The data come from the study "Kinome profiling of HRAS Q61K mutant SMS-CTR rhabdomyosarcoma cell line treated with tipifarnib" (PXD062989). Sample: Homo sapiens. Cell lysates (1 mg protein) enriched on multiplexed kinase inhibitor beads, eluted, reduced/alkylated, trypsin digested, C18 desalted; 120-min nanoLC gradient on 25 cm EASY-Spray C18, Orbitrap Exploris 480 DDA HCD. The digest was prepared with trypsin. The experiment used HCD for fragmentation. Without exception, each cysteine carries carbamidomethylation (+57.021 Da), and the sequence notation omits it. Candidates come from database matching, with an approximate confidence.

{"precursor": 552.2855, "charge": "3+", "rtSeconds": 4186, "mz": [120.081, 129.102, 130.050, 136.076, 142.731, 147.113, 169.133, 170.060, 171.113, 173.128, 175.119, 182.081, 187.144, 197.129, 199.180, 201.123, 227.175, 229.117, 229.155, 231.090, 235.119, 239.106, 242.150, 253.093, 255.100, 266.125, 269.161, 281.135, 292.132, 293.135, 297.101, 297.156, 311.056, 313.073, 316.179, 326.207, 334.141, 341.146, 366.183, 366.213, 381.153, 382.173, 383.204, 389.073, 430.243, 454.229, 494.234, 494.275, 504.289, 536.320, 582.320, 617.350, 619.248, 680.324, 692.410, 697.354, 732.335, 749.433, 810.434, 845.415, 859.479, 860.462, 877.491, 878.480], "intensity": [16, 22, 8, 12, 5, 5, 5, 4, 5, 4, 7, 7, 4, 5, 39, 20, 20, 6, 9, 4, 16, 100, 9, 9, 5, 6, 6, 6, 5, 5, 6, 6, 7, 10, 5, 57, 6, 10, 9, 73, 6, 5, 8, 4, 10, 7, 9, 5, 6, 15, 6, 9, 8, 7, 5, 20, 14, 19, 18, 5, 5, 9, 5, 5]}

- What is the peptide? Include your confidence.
  #1 DLKPENLLIDHQGY (99%)

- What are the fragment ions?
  [(239.11, "y2"), (201.12, "a2"), (697.35, "b6"), (810.43, "b7"), (732.34, "y6"), (136.08, "immonium Y"), (341.15, "int. PEN"), (494.23, "int. IDHQ"), (619.25, "y5"), (454.23, "int. PENL"), (182.08, "y1"), (680.32, "b6-NH3"), (381.15, "int. DHQ"), (229.12, "b2"), (845.42, "y7")]

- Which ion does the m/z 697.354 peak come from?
  At m/z 697.354 the ion is b6, which denotes the first 6 residues (DLKPEN), charge 1+.

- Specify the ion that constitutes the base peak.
  m/z 239.106 is due to y2, that is, the last 2 residues (GY), charge 1+.

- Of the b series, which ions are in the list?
  b2, b6 and b7.